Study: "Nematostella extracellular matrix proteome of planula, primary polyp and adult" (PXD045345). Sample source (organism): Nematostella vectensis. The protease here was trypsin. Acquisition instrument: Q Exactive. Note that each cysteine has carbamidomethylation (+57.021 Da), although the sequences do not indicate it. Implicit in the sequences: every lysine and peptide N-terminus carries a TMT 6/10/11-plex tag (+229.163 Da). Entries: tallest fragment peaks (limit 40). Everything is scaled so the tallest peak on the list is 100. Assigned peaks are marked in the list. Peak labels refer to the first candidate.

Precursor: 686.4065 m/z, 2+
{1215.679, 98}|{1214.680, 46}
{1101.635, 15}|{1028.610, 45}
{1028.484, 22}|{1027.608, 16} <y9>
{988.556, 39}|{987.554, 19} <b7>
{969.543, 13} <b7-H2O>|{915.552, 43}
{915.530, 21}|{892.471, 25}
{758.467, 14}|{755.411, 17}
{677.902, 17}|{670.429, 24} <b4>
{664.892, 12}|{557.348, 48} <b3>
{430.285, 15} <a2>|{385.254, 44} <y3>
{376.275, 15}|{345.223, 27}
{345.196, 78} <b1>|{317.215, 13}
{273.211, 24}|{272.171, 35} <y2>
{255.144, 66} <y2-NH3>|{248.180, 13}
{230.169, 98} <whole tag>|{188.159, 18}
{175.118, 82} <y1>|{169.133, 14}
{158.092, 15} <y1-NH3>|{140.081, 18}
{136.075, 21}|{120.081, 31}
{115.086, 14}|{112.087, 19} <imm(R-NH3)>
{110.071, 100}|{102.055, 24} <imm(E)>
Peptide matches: {"DLVLSTELPR": "firm, 99%"}
Mods: only the fixed ones
Theoretical neutral mass: 1370.7972 Da
Precursor mass error: +0.9 ppm
Intensity explained: 45%
Backbone bonds with an ion: 6 of 9
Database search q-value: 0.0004
Organism: Nematostella vectensis
Neutral mass: 1370.798 Da
Order not fixed by the main ion series: L2-V3, S5-E7